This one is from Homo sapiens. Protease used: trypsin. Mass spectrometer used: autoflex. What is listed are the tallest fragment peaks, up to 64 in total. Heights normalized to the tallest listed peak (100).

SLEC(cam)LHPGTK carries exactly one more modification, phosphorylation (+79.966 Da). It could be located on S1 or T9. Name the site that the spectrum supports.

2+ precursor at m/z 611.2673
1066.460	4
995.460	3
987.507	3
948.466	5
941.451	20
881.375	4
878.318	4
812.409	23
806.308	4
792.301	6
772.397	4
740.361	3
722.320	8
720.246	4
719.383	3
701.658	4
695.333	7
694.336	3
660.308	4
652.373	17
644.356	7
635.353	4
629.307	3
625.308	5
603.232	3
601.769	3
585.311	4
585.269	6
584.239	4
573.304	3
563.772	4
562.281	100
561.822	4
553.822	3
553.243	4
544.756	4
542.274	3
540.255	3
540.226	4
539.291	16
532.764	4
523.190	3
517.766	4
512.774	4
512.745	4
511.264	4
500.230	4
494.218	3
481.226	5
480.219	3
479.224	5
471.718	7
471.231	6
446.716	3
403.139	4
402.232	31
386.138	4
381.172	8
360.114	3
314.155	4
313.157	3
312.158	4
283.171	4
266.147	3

S1 is the modified position, so the peptide reads S(ph)LEC(cam)LHPGTK. Fits S1, not T9: y4 at 402.232, y7 at 812.409 and y8 at 941.451.

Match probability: 99%
Fragment matches: {"y4": 402.232, "y5": 539.291, "y6": 652.373, "y7": 812.409, "y8": 941.451, "y8^2+": 471.231, "y6-NH3": 635.353, "b3-H3PO4": 312.158, "b5-H3PO4": 585.269, "b6-H3PO4": 722.320, "precursor-H3PO4^2+": 562.281, "internal EC(cam)LH": 540.226}